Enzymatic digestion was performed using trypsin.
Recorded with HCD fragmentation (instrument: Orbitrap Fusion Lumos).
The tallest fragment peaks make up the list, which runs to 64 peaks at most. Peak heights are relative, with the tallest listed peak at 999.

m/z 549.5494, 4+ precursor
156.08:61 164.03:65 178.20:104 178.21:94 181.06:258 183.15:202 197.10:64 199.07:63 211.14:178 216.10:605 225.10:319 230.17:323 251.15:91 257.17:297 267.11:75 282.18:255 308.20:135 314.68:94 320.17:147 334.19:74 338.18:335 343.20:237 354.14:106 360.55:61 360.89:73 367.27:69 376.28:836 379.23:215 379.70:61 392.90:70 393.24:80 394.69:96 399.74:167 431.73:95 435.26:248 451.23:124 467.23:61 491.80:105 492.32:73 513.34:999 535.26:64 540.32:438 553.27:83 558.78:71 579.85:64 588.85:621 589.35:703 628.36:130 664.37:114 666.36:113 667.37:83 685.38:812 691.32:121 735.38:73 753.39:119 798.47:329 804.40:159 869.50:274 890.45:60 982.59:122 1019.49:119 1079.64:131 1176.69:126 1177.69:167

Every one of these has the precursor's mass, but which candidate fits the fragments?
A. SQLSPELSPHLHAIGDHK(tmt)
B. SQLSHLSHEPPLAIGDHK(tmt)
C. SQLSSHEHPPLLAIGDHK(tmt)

Final answer: B, SQLSHLSHEPPLAIGDHK(tmt). Count the b and y ions that match: 12 for A, 26 for B and 14 for C.

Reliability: 99%
Annotated peaks: 183.15: internal PL-CO; 197.10: internal SH-CO; 199.07: b2-NH3; 211.14: internal PL; 216.10: b2; 225.10: internal SH; 230.17: tag ion; 251.15: internal HL; 257.17: y2++; 267.11: internal HE; 282.18: internal PLA; 308.20: internal PPL; 314.68: y3++; 320.17: internal LSH-H2O; 334.19: y4-H2O++; 338.18: internal LSH; 343.20: y4++; 354.14: internal SHE; 360.55: y8+++; 360.89: y8+++ isotope; 376.28: y1; 379.23: internal PPLA; 392.90: y9+++; 393.24: y9+++ isotope; 399.74: y5++; 435.26: y6++; 467.23: internal LSHE; 491.80: y7++; 492.32: internal PPLAI; 513.34: y2; 535.26: b5-H2O; 540.32: y8++; 553.27: b5; 558.78: b10++; 579.85: y9-H2O++; 588.85: y9++; 589.35: y9++ isotope; 628.36: y3; 666.36: b6; 667.37: y4-H2O; 685.38: y4; 735.38: b7-H2O; 753.39: b7; 798.47: y5; 869.50: y6; 890.45: b8; 982.59: y7; 1019.49: b9; 1079.64: y8; 1176.69: y9; 1177.69: y9 isotope